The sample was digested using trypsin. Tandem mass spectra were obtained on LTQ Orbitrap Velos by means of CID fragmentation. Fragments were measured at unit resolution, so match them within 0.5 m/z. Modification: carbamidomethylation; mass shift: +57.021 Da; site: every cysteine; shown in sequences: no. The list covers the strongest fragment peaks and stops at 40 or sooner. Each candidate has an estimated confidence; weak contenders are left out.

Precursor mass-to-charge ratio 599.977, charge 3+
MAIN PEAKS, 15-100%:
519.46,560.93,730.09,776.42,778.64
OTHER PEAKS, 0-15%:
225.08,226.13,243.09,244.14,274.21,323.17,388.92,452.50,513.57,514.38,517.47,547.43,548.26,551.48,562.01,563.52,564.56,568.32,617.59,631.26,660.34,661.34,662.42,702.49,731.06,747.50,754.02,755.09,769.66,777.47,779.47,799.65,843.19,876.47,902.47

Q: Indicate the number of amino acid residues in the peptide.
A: 15 residues long.

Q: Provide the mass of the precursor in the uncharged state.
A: A neutral mass of 1796.909 Da follows from (m/z − 1.00728) × 3.

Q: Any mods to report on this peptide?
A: No.

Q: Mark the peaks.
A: b2-H2O = 225.08, b2-NH3 = 226.13, b2 = 243.09, y2 = 274.21, b3-NH3 = 323.17, y8^2+ = 517.47, y13^3+ = 519.46, y9^2+ = 560.93, y10^2+ = 617.59, b6-H2O = 660.34, y12^2+ = 730.09, y6 = 776.42, y6 M+1 = 777.47, y13^2+ = 778.64, b8-H2O = 876.47

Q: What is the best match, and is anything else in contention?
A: {"QNPPQISEKPEFEVR": "very high, 99%"}

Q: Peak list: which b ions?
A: b2.

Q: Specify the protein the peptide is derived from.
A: Uncharacterized protein (mhp478, Q600H7, Mesomycoplasma hyopneumoniae), residues 330 to 344.